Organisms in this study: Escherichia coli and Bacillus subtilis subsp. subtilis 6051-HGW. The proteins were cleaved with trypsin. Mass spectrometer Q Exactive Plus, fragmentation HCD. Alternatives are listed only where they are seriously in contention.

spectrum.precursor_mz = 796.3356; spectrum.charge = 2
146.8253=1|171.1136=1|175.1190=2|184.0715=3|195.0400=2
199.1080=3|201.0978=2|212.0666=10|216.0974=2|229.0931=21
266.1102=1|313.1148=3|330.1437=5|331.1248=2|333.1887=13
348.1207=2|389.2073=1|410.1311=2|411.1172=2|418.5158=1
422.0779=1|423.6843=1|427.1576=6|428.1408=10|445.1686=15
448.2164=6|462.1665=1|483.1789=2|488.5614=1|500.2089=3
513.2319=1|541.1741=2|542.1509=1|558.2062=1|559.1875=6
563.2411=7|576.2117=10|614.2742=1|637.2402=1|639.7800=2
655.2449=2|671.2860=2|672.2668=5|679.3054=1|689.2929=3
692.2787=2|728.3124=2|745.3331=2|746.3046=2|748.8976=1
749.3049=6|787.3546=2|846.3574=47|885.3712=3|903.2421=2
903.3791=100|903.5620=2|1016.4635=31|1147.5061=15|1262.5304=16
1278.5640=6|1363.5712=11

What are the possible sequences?
* NNTDMLGPGEDDTGR | secure, 99%

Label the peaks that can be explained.
m/z 175.1190: y1
m/z 333.1887: y3
m/z 448.2164: y4
m/z 563.2411: y5
m/z 692.2787: y6
m/z 749.3049: y7
m/z 846.3574: y8
m/z 423.6843: y8++
m/z 903.3791: y9
m/z 1016.4635: y10
m/z 1147.5061: y11
m/z 1262.5304: y12
m/z 1363.5712: y13
m/z 229.0931: b2
m/z 330.1437: b3
m/z 445.1686: b4
m/z 576.2117: b5
m/z 689.2929: b6
m/z 885.3712: y9-H2O
m/z 212.0666: b2-NH3
m/z 313.1148: b3-NH3
m/z 427.1576: b4-H2O
m/z 428.1408: b4-NH3
m/z 559.1875: b5-NH3
m/z 671.2860: b6-H2O
m/z 672.2668: b6-NH3
m/z 201.0978: a2
m/z 171.1136: int. LG
m/z 216.0974: int. NT
m/z 331.1248: int. NTD
m/z 348.1207: int. TDM
m/z 462.1665: int. NTDM

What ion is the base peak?
The ion y9 gives the peak at m/z 903.3791; it corresponds to the last 9 residues (GPGEDDTGR), charge 1+.

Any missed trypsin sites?
None present.

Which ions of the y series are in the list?
y1, y3, y4, y5, y6, y7, y8, y9, y10, y11, y12 and y13.

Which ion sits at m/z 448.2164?
The ion y4 gives the peak at m/z 448.2164; it corresponds to the last 4 residues (DTGR), charge 1+.